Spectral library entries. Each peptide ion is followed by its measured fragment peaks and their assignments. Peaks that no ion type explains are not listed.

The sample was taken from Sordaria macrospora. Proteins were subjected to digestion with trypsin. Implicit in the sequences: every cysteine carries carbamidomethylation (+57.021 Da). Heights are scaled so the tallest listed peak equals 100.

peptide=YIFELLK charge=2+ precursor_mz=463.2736
1. 762.478: 11 y6
2. 649.393: 62 y5
3. 503.288: 5 int. IFEL
4. 502.323: 8 y4
5. 484.308: 2 y4-H2O
6. 390.202: 38 int. IFE
7. 373.280: 14 y3
8. 356.219: 1 int. ELL
9. 277.154: 7 b2
10. 277.118: 30 int. FE
11. 261.159: 4 int. IF
12. 260.197: 19 y2
13. 249.160: 90 a2
14. 243.134: 2 int. EL
15. 242.187: 3 y2-H2O
16. 233.166: 1 int. IF-CO
17. 227.176: 1 int. LL
18. 147.113: 11 y1
19. 136.076: 100 Imm-Y
20. 130.086: 4 y1-NH3
21. 129.102: 6 y1-H2O
22. 120.081: 5 Imm-F
23. 86.097: 37 Imm-L/I
24. 84.081: 3 Imm-K-NH3
Match probability: 99%

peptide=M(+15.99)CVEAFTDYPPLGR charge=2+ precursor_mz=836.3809
1. 1364.681: 32 y12
2. 1265.612: 96 y11
3. 1247.614: 17 y11-H2O
4. 1136.566: 73 y10
5. 1118.563: 6 y10-H2O
6. 1065.536: 79 y9
7. 918.468: 66 y8
8. 817.418: 24 y7
9. 702.393: 99 y6
10. 607.222: 10 b5
11. 539.329: 100 y5
12. 536.184: 18 b4
13. 522.306: 12 y5-NH3
14. 442.277: 17 y4
15. 407.142: 53 b3
16. 343.143: 14 b3-CH4SO
17. 308.073: 61 b2
18. 244.075: 6 b2-CH4SO
19. 232.140: 14 y2
20. 175.120: 10 y1
21. 120.079: 6 Imm-F
Match probability: 99%

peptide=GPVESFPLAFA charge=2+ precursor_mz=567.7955
1. 898.465: 6 b9
2. 880.452: 5 b9-H2O
3. 827.427: 7 b8
4. 809.421: 2 b8-H2O
5. 714.345: 4 b7
6. 617.294: 13 b6
7. 599.281: 4 b6-H2O
8. 518.298: 2 y5
9. 383.193: 4 b4
10. 326.171: 5 int. PVE
11. 282.182: 7 int. PLA
12. 254.149: 3 b3
13. 237.123: 33 y2
14. 226.154: 2 a3
15. 219.113: 6 y2-H2O
16. 211.145: 3 int. PL
17. 197.129: 2 int. PV
18. 183.149: 4 int. PL-CO
19. 169.134: 4 int. PV-CO
20. 155.081: 5 b2
21. 120.081: 100 Imm-F
22. 90.055: 3 y1
23. 86.097: 5 Imm-L/I
Match probability: 99%

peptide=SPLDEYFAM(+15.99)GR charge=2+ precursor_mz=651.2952
1. 1117.495: 46 y9
2. 1053.501: 52 y9-CH4SO
3. 1004.413: 92 y8
4. 986.402: 4 y8-H2O
5. 940.414: 100 y8-CH4SO
6. 889.385: 49 y7
7. 871.374: 5 y7-H2O
8. 825.387: 49 y7-CH4SO
9. 760.342: 57 y6
10. 696.345: 62 y6-CH4SO
11. 607.778: 21 y10^2
12. 597.279: 51 y5
13. 575.776: 5 y10-CH4SO^2
14. 542.245: 17 b5
15. 533.281: 33 y5-CH4SO
16. 455.213: 14 int. PLDE
17. 450.214: 26 y4
18. 413.203: 31 b4
19. 386.213: 11 y4-CH4SO
20. 379.175: 7 y3
21. 326.169: 29 int. PLD
22. 315.178: 3 y3-CH4SO
23. 298.177: 21 b3
24. 280.166: 17 b3-H2O
25. 232.140: 10 y2
26. 229.117: 11 int. LD
27. 211.143: 14 int. PL
28. 185.092: 71 b2
29. 183.149: 34 int. PL-CO
30. 175.119: 7 y1
31. 157.097: 77 a2
32. 120.081: 4 Imm-F
Match probability: 99%

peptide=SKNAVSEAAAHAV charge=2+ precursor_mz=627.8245
1. 1039.518: 76 y11
2. 929.478: 51 b10
3. 925.470: 44 y10
4. 854.436: 48 y9
5. 755.369: 93 y8
6. 737.357: 32 y8-H2O
7. 668.339: 17 y7
8. 569.289: 20 b12^2
9. 539.291: 14 y6
10. 533.766: 34 b11^2
11. 500.282: 31 b5
12. 468.256: 15 y5
13. 401.214: 24 b4
14. 397.219: 23 y4
15. 330.177: 26 b3
16. 326.182: 62 y3
17. 308.171: 73 y3-H2O
18. 285.156: 21 b6-H2O^2
19. 216.134: 91 b2
20. 209.103: 50 int. AH
21. 198.124: 17 b2-H2O
22. 181.109: 14 int. AH-CO
23. 110.071: 100 Imm-H
Match probability: 99%